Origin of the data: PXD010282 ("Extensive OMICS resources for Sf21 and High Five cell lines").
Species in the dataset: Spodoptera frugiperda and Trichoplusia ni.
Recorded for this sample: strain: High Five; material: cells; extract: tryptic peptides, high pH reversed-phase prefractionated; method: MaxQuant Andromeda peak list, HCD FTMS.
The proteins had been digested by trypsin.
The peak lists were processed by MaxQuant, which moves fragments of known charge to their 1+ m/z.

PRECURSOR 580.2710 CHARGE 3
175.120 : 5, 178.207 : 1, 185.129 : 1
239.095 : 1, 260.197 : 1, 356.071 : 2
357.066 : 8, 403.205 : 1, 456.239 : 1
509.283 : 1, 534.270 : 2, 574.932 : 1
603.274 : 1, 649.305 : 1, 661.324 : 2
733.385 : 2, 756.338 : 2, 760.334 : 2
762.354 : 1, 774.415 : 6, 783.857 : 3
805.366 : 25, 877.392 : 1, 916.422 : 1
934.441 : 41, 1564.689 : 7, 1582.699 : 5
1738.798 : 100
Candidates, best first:
#1 RAPMYADERDLMDR (0.99)
Modified residues: none | Elemental formula: C71H115N23O24S2 | Theoretical neutral mass: 1737.7927 Da | Bonds covered: 7 of 13 | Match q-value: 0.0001 | From protein: RNA-binding protein 4.1-like isoform X1 (LOC113504925, A0A7E5WR67) | Organism: Trichoplusia ni | Neutral mass: 1737.791 Da | Order taken from the database: P3-M4, Y5-D7, R9-D10, L11-D13
Marked peaks: 175.120 -> y1; 403.205 -> y6++; 456.239 -> b4; 534.270 -> y4; 603.274 -> b10++; 756.338 -> y12++; 805.366 -> b7; 934.441 -> y7; 1564.689 -> b13; 1582.699 -> y13; 1738.798 -> precursor